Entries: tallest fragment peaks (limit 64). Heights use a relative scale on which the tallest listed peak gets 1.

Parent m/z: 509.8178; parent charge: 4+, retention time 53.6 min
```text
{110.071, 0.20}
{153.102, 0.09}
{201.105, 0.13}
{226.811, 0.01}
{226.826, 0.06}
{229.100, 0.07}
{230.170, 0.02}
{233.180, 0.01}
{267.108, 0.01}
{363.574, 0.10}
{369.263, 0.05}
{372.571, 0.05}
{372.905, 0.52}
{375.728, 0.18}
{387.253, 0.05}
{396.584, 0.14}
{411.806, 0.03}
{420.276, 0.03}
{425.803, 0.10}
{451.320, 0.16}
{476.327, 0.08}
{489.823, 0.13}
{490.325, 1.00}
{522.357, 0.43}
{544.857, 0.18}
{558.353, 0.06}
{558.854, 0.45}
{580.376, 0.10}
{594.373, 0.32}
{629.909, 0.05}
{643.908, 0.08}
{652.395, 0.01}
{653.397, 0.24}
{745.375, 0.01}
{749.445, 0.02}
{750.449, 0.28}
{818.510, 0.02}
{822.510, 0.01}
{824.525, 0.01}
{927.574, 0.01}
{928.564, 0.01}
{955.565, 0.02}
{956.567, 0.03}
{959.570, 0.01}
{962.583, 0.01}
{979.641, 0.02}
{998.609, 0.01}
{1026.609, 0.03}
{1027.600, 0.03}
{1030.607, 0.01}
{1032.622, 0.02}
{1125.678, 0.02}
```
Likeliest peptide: (tmtpro)-K(tmtpro)LEHAVPMAK(tmtpro) (0.99)
Modifications: a TMTpro tag on the N-terminus, a TMTpro tag on K1 and a TMTpro tag on K10; Elemental formula: C74[13C]21H161N17[15N]6O22S; Calculated mass: 2035.2434 Da; Precursor mass error: -0.6 ppm; Explained intensity: 77%; Bond coverage: 9 of 9; Order not fixed by the main ion series: none
Peak labels:
m/z 451.32: y1
m/z 522.36: y2
m/z 653.40: y3
m/z 750.45: y4
m/z 375.73: y4++
m/z 369.26: b1++
m/z 425.80: b2++
m/z 979.64: b3
m/z 490.33: b3++
m/z 558.85: b4++
m/z 372.91: b4+++
m/z 594.37: b5++
m/z 396.58: b5+++
m/z 643.91: b6++
m/z 749.45: b8-NH3++
m/z 201.11: int(PM-CO)
m/z 229.10: int(PM)
m/z 267.11: int(EH)
m/z 110.07: immonium H

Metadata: The proteins were cleaved with trypsin. Note that the instrument was Orbitrap Fusion Lumos.